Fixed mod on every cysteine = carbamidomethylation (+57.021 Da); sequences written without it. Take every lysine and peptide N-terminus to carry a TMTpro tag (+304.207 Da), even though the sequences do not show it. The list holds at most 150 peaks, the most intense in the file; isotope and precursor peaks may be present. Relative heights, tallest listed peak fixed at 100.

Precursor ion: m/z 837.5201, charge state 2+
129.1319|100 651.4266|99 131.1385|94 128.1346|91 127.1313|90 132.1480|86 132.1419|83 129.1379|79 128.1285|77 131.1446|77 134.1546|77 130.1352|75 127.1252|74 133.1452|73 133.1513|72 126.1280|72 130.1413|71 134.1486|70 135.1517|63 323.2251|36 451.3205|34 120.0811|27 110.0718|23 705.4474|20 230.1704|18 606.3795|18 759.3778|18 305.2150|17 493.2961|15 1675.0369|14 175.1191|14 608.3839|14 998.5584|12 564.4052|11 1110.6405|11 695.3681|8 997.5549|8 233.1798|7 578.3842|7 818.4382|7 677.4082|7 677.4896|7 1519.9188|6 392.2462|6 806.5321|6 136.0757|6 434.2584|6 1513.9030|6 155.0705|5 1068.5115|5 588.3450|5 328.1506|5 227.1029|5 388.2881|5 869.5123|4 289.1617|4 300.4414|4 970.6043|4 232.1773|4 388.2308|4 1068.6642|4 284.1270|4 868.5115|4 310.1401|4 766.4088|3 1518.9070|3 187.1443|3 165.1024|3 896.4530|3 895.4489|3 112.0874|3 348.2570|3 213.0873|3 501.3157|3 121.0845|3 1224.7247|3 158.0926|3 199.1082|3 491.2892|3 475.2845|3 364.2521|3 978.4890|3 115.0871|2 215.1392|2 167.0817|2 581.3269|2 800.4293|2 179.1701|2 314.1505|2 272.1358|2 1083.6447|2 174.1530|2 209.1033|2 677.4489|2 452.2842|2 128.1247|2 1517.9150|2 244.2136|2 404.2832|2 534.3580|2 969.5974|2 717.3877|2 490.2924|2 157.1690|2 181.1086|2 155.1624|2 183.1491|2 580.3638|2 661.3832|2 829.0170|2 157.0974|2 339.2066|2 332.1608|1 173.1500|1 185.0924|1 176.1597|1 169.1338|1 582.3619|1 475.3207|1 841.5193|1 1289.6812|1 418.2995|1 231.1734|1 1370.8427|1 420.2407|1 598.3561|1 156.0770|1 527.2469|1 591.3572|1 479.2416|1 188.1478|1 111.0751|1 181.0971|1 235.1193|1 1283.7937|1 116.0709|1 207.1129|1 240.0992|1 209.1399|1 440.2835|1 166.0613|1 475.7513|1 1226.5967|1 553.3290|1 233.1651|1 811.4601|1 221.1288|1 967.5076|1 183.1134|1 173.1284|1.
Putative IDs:
* STIVYEILK (prob. 99%)
Calculated monoisotopic mass: 1673.0261 Da
Precursor mass error: -0.2 ppm
Bond coverage: 8 of 8
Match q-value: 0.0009
Species: Homo sapiens
Observed mass: 1673.026 Da
Order taken from the database: none
Annotation: 129.1319 = tag reporter | 131.1385 = tag reporter | 128.1346 = tag reporter | 127.1313 = tag reporter | 132.1480 = tag reporter | 132.1419 = tag reporter | 129.1379 = tag reporter | 128.1285 = tag reporter | 131.1446 = tag reporter | 134.1546 = tag reporter | 130.1352 = tag reporter | 127.1252 = tag reporter | 133.1452 = tag reporter | 133.1513 = tag reporter | 126.1280 = tag reporter | 130.1413 = tag reporter | 134.1486 = tag reporter | 135.1517 = tag reporter | 451.3205 = y1 | 705.4474 = b4 | 606.3795 = b3 | 305.2150 = tag ion | 493.2961 = b2 | 564.4052 = y2 | 1110.6405 = b7 | 997.5549 = b6 | 578.3842 = a3 | 677.4896 = y3 | 392.2462 = b1 | 806.5321 = y4 | 136.0757 = immonium Y | 1068.6642 = y6 | 868.5115 = b5 | 475.2845 = b2-18 | 364.2521 = a1 | 677.4489 = a4 | 128.1247 = tag reporter | 969.5974 = y5

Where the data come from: Sample source (organism): Homo sapiens. Proteolysis was carried out with trypsin. Run on Q Exactive HF-X. Charge deconvolution was applied to those fragments whose charge was readable.